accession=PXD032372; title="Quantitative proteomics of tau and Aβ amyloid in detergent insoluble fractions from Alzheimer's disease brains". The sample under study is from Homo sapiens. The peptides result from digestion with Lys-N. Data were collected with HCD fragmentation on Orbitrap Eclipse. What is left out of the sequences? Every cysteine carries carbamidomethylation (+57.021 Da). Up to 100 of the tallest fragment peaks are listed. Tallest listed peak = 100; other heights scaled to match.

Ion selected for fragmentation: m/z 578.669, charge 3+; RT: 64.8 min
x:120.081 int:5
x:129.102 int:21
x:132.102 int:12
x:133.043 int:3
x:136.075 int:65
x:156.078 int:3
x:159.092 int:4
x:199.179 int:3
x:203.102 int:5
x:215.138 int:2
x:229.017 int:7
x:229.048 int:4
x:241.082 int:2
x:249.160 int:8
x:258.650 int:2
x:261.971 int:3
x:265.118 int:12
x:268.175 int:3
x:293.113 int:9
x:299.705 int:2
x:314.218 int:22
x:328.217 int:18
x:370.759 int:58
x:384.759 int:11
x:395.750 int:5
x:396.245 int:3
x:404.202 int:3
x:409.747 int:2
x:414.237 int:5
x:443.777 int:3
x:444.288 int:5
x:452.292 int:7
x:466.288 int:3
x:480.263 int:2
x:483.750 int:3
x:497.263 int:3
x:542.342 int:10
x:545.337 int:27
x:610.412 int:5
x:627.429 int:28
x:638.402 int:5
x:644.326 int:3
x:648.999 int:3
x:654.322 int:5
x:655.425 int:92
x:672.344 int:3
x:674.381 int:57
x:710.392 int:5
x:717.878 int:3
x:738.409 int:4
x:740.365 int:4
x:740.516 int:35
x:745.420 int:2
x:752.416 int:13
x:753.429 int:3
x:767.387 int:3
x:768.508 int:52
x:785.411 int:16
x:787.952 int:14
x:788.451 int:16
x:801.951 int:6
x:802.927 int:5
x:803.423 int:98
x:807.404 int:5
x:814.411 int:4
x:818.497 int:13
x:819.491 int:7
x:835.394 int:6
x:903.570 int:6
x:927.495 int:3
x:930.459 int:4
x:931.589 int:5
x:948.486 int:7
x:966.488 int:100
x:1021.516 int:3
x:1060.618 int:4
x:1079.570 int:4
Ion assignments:
132.10: y_1
136.08: immonium Y
265.12: int. YE-CO
268.18: b_2-NH3
293.11: int. YE
328.22: b_6++
384.76: b_7++
444.29: y_4
466.29: b_8++
483.75: y_8++
542.34: b_5
545.34: y_5
627.43: a_6
638.40: b_6-NH3
655.43: b_6
674.38: y_6
740.52: a_7
752.42: b_13++
768.51: b_7
785.41: y_7-H2O
801.95: b_14++
803.42: y_7
948.49: y_8-H2O
966.49: y_8
1060.62: b_9
1079.57: y_9
Shortlist: {"KRISGLIYEETRGVL": 0.99}
PTMs: none
Chemical formula: C77H132N22O23
Theoretical neutral mass: 1732.9836 Da
Explained intensity: 68%
From protein: Histone H4 (H4C1, P62805)
Position in protein: 45-59
Taxon: Homo sapiens
Precursor neutral mass: 1732.985 Da
Residues whose order the peaks leave open: K1-G5, R12-G13